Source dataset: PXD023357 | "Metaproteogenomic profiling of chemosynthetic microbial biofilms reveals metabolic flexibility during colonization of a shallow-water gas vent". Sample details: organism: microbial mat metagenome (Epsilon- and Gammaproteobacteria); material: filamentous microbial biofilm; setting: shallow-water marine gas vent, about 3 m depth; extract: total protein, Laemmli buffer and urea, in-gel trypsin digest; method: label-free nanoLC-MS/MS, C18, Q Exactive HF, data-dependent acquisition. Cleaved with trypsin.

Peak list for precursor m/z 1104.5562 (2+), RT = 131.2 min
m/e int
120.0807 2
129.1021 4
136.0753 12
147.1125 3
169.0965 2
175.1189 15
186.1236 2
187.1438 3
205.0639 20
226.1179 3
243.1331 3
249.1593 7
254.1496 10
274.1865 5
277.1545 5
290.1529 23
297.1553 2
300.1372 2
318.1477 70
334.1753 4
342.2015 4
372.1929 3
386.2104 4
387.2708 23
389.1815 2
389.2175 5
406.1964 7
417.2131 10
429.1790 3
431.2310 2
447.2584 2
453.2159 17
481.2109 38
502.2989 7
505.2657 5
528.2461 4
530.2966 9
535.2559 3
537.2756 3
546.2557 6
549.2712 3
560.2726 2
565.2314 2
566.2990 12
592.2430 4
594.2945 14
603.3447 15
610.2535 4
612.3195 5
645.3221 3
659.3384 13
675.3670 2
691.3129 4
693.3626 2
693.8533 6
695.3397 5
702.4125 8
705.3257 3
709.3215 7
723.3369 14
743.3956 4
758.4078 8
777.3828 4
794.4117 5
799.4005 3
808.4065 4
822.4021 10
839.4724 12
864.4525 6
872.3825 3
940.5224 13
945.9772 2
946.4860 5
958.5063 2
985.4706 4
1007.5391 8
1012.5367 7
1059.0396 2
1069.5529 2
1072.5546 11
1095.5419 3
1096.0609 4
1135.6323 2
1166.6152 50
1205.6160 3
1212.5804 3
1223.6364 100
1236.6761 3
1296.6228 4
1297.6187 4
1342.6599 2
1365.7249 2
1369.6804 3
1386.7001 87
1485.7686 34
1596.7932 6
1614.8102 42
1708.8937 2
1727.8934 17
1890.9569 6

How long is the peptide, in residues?
The peptide has 19 residues.

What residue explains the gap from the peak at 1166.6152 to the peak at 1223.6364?
Gap 57.0212: glycine (G), residue mass 57.0215.

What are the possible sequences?
M[+15.9949]GLYIEVYGPETHVTDIVR [99%]

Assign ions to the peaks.
mz,ion
175.1189,y1 +R
274.1865,y2 +V
387.2708,y3 +I
502.2989,y4 +D
603.3447,y5 +T
702.4125,y6 +V
839.4724,y7 +H
940.5224,y8 +T
1069.5529,y9 +E
1166.6152,y10 +P
1223.6364,y11 +G
612.3195,y11^2
1386.7001,y12 +Y
693.8533,y12^2
1485.7686,y13 +V
1614.8102,y14 +E
1727.8934,y15 +I
864.4525,y15^2
1890.9569,y16 +Y
945.9772,y16^2
205.0639,b2 +M[+15.9949]G
318.1477,b3 +L
481.2109,b4 +Y
594.2945,b5 +I
723.3369,b6 +E
822.4021,b7 +V
985.4706,b8 +Y
1205.6160,y11-18
1369.6804,y12-17
1596.7932,y14-18
799.4005,y14-17^2
254.1496,b3-64
300.1372,b3-18
417.2131,b4-64
530.2966,b5-64
659.3384,b6-64
705.3257,b6-18
758.4078,b7-64
290.1529,a3
453.2159,a4
566.2990,a5
695.3397,a6
794.4117,a7
1072.5546,precursor-64^2
1095.5419,precursor-18^2
243.1331,int. IE
249.1593,int. LY-28
277.1545,int. LY
334.1753,int. GLY
342.2015,int. IEV
406.1964,int. YIE
447.2584,int. GLYI
505.2657,int. YIEV
136.0753,imm. Y
946.4860,y16^2 M+1